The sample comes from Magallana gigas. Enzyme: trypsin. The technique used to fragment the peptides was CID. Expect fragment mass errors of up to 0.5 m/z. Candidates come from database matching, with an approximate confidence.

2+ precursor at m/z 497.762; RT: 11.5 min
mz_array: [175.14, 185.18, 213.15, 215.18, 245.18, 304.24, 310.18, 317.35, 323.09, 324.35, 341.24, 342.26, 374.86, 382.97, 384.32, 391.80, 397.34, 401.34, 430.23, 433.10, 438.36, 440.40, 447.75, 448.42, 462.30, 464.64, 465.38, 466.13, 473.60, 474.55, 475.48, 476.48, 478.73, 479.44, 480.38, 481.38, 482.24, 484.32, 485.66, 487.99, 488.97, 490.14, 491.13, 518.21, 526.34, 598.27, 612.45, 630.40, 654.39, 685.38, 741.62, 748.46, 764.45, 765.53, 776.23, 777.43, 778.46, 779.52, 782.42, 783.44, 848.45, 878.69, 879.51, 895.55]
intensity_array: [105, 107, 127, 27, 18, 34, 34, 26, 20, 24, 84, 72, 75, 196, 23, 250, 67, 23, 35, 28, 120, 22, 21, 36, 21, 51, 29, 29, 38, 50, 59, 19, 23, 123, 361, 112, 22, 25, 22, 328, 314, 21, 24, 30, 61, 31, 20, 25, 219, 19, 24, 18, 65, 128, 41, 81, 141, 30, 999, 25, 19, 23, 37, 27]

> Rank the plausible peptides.
VIQQESYK [0.99]

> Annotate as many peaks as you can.
m/z 185.18: a_2
m/z 213.15: b_2
m/z 310.18: y_2
m/z 324.35: b_3-NH3
m/z 341.24: b_3
m/z 382.97: y_6-H2O++
m/z 391.80: y_6++
m/z 397.34: y_3
m/z 526.34: y_4
m/z 654.39: y_5
m/z 685.38: b_6
m/z 764.45: y_6-H2O
m/z 782.42: y_6
m/z 783.44: y_6 13C
m/z 848.45: b_7
m/z 895.55: y_7